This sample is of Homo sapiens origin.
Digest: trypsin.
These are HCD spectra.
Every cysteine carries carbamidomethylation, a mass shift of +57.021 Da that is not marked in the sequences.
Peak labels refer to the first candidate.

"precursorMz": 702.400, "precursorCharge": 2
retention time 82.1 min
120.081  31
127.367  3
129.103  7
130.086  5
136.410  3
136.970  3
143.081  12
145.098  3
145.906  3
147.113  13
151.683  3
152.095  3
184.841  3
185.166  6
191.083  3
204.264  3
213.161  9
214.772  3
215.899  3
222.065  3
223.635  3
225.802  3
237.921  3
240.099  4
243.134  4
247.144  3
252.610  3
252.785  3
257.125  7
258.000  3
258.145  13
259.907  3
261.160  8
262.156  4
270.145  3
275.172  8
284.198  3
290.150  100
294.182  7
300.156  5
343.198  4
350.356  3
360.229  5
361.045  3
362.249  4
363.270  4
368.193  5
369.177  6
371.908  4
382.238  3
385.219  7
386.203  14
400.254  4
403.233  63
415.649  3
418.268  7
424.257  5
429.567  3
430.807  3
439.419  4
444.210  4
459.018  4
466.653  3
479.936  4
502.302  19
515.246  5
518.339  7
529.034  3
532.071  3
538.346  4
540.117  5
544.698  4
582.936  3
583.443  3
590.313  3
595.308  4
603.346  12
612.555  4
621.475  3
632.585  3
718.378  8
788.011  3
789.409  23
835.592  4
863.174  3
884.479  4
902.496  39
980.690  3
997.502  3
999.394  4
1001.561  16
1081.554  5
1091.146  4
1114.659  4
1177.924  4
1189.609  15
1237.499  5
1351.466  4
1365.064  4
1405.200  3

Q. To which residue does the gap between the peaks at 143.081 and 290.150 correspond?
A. With a residue mass of 147.068, phenylalanine (F) matches the gap of 147.069.

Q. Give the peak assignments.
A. y1 at 147.113, y2 at 275.172, y5 at 603.346, y6 at 718.378, y7 at 789.409, y8 at 902.496, b1 at 143.081, b2 at 290.150, b3 at 403.233, b4 at 502.302, b9 at 1001.561, y1-18 at 129.103, y1-17 at 130.086, y2-17 at 258.145, y3-17 at 386.203, y8-18 at 884.479, b3-18 at 385.219, a2 at 262.156, internal LV-28 at 185.166, internal LV at 213.161, internal QQ at 257.125, internal FL at 261.160, internal VIA at 284.198, internal IAD at 300.156, internal FLV at 360.229, internal DSLQ at 444.210, imm(F) at 120.081

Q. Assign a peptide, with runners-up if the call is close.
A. [Carbamyl]-VFLVIADSLQQK, very high, 99%

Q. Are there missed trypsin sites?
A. None present.